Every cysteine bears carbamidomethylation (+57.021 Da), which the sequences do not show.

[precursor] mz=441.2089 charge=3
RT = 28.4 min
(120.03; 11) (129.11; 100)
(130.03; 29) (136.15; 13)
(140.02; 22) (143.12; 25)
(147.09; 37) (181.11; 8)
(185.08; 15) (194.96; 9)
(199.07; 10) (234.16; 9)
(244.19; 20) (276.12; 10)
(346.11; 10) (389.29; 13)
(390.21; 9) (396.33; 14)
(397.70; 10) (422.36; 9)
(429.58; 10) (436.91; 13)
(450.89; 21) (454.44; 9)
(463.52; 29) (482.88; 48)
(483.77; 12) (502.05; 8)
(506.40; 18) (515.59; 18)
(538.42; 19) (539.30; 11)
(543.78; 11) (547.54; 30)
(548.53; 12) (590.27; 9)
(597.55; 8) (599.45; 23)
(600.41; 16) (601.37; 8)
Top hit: KERQDADGQM[Oxidation]K
How sure: 0.50
Competing matches: none found
Measured neutral mass: 1320.605 Da
Assigned peaks: {"129.11": "y_1-H2O+", "147.09": "y_1+", "396.33": "b_3-H2O+", "422.36": "b_7++ or y_3+", "450.89": "b_8++", "597.55": "y_10++"}

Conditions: Species sampled: Homo sapiens. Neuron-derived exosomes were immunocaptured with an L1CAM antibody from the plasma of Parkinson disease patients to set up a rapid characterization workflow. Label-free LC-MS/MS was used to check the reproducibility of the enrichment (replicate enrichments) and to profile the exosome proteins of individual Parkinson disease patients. Conditions of this sample: material: neuron-derived exosomes from blood plasma; clinical group: Parkinson disease; extract: L1CAM immunocapture, S-trap tryptic digest. Protease for the digest: trypsin. Mass spectrometer Orbitrap Fusion, fragmentation HCD. The fragment scans are low resolution (about ±0.5 m/z).